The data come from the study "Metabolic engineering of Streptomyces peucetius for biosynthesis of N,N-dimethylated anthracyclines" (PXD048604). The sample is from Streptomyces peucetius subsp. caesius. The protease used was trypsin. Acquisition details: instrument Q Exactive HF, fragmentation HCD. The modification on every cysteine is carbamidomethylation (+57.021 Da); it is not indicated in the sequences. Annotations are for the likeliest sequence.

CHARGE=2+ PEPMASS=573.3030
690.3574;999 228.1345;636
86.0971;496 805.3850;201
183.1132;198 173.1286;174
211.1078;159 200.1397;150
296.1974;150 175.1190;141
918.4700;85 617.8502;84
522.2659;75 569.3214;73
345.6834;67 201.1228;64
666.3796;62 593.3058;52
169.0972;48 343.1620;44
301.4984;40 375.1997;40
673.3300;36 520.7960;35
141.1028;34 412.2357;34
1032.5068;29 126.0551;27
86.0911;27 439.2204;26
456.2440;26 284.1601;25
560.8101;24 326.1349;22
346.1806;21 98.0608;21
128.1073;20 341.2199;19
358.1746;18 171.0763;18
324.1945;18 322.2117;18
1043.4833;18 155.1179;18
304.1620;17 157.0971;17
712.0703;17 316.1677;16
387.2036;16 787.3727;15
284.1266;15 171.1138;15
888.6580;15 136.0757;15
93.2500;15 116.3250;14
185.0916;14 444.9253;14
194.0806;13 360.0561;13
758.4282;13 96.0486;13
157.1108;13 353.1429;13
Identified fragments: y1 = 175.1190 | y2 = 304.1620 | y3 = 375.1997 | y4 = 522.2659 | y5 = 593.3058 | y6 = 690.3574 | y6++ = 345.6834 | y7 = 805.3850 | y8 = 918.4700 | y9 = 1032.5068 | b2 = 228.1345 | b3 = 341.2199 | b4 = 456.2440 | y3-NH3 = 358.1746 | y6-NH3 = 673.3300 | y7-H2O = 787.3727 | b2-NH3 = 211.1078 | b3-NH3 = 324.1945 | b4-NH3 = 439.2204 | a2 = 200.1397 | int PA-CO = 141.1028 | int PA = 169.0972 | int DPA = 284.1266 | int PAF = 316.1677 | int NID = 343.1620 | int PAFA = 387.2036 | imm. L/I = 86.0971
What it could be:
- LNIDPAFAER | confident, 99%
Mods: none; Error: +3.3 ppm; Matched intensity: 72%; Bonds covered: 9 of 9; Order taken from the database: none